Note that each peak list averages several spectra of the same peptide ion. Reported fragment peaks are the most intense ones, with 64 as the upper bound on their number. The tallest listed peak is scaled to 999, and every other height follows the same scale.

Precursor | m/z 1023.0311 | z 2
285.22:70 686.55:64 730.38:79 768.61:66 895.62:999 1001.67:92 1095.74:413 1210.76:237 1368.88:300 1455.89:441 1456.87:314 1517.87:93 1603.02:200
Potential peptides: {"ALEEFSASDSLPLRPGVEK": "90%"}
Modified residues: none
Formula: C90H145N23O31
Theoretical neutral mass: 2044.0477 Da
Cleavages seen: 6 of 18
Residues the ladder does not order: A1-E4, A7-S8, S10-L11, P12-K19
Fragment matches:
- y8, 895.62
- y14, 1455.89
- y10, 1095.74
- y14 13C, 1456.87
- y13, 1368.88
- y11, 1210.76
- y15, 1603.02
- b7-H2O, 730.38

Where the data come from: In terms of species, the sample is from Zea mays. Dissociation method: HCD. Low-resolution MS/MS; allow 0.5 m/z on fragment masses.